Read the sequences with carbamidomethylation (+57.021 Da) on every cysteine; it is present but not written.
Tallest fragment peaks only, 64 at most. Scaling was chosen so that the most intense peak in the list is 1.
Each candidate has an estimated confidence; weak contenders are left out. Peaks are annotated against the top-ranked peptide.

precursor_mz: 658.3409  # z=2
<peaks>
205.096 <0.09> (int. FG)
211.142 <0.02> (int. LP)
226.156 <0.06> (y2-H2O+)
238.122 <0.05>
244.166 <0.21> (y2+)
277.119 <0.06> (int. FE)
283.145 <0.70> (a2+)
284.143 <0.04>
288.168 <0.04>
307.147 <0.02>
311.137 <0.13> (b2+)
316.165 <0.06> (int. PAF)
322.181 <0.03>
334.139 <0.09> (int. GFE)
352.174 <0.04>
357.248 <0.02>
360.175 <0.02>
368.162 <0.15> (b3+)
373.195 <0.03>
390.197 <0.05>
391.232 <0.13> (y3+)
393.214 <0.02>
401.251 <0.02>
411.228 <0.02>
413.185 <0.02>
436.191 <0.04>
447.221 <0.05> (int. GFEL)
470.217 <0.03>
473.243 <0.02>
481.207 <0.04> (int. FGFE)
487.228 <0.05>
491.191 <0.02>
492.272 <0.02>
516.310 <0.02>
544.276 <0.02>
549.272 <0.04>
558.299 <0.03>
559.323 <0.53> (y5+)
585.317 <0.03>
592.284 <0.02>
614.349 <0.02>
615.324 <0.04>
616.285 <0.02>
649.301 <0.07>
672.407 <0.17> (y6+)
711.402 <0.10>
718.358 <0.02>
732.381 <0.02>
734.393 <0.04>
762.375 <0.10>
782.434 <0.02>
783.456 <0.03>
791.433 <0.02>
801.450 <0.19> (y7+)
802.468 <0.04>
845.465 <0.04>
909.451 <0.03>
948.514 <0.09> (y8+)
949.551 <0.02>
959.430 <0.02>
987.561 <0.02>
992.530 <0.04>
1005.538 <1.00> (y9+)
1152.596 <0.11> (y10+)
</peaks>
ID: YFGFELPAFPK
Confidence: firm, 99%
Other contenders: n/a
Modifications: none | Monoisotopic mass: 1314.6649 Da | Error: +1.8 ppm | Cleavages seen: 8 of 10 | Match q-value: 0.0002 | Neutral mass: 1314.667 Da | Residues whose order the peaks leave open: P7-A8, P10-K11

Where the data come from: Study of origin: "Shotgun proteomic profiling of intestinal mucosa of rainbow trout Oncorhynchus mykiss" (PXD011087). Sample source (organism): Oncorhynchus mykiss. Proteins were proteolysed with trypsin. The instrument used was TripleTOF 5600.